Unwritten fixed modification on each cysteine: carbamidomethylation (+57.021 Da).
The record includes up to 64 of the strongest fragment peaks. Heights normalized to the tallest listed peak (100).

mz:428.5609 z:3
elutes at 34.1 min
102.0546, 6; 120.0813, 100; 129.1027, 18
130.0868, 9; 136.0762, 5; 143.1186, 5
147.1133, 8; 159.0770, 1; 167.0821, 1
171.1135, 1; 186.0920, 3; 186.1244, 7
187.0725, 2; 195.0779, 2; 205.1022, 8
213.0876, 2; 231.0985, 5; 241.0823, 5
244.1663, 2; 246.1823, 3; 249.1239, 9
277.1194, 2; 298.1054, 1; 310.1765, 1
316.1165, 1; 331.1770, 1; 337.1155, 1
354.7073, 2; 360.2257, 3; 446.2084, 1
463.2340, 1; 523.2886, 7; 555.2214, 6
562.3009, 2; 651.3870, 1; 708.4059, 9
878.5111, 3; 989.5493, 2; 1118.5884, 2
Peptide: FEEGLGKYNVK, very high
Modified residues: none; Calculated mass: 1282.6558 Da; Mass error: +4.0 ppm; Share of listed intensity explained: 84%; Backbone bonds with an ion: 8 of 10; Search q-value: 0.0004; Precursor neutral mass: 1282.661 Da
Assignments:
102.0546, 6 <E immonium>; 120.0813, 100 <F immonium>; 129.1027, 18 <y1-H2O>
130.0868, 9 <y1-NH3>; 136.0762, 5 <Y immonium>; 143.1186, 5 <internal-GL-CO>
147.1133, 8 <y1>; 159.0770, 1 <internal-EG-CO>; 167.0821, 1 <?>
171.1135, 1 <internal-GL>; 186.0920, 3 <?>; 186.1244, 7 <internal-GK>
187.0725, 2 <internal-EG>; 195.0779, 2 <?>; 205.1022, 8 <?>
213.0876, 2 <?>; 231.0985, 5 <?>; 241.0823, 5 <?>
244.1663, 2 <?>; 246.1823, 3 <y2>; 249.1239, 9 <a2>
277.1194, 2 <b2>; 298.1054, 1 <internal-EEG-H2O>; 310.1765, 1 <?>
316.1165, 1 <internal-EEG>; 331.1770, 1 <?>; 337.1155, 1 <?>
354.7073, 2 <y6 2+>; 360.2257, 3 <y3>; 446.2084, 1 <?>
463.2340, 1 <internal-GKYN>; 523.2886, 7 <y4>; 555.2214, 6 <?>
562.3009, 2 <?>; 651.3870, 1 <y5>; 708.4059, 9 <y6>
878.5111, 3 <y8>; 989.5493, 2 <y9-H2O>; 1118.5884, 2 <y10-H2O>

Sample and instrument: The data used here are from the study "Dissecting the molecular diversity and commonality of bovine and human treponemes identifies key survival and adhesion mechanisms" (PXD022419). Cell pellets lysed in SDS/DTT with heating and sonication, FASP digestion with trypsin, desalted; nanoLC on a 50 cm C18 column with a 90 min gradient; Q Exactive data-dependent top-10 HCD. Conditions of this sample: organism: Treponema sp. T19; material: cell pellet. Proteins were proteolysed with trypsin. Run on Q Exactive.